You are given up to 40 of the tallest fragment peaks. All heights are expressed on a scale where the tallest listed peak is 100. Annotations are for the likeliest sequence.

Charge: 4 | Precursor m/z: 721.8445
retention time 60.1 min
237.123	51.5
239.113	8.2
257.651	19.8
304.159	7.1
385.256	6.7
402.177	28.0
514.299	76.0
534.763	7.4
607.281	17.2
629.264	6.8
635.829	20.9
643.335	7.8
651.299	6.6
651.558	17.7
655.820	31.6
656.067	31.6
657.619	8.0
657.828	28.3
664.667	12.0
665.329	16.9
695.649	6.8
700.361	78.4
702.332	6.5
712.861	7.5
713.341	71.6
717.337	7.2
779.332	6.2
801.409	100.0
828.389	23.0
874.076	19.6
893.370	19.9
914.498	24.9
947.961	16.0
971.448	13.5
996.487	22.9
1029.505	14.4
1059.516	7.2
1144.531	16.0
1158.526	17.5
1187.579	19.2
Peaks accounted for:
y2	304.16
y4	514.30
y4 2+	257.65
y5	643.34
y6	700.36
y7	801.41
y8	914.50
y9	1029.51
y10	1144.53
y12 2+	702.33
y16 2+	947.96
y17 2+	996.49
y17 3+	664.67
y21 3+	828.39
y22 3+	874.08
b3	402.18
b6	779.33
b7	893.37
b16 3+	657.62
a2	237.12
precursor-H2O 4+	717.34
int HT	239.11
Sequence: TYHTEFNPPKEHMKDDITGEPLER
Estimated probability: 99%
Modifications: none; Calculated monoisotopic mass: 2883.3498 Da; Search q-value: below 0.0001; Protein: Adenylate kinase (NEMVEDRAFT_v1g140375, A7T0G9); Species: Nematostella vectensis; Order not shown by the fragments: T1-Y2, T4-F6, P9-H12, M13-K14, P21-L22, E23-R24

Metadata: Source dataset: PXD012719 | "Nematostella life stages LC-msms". The biological material was derived from Nematostella vectensis. Cleavage enzyme: trypsin. Mass spectrometer: Q Exactive. Fragmentation method: HCD.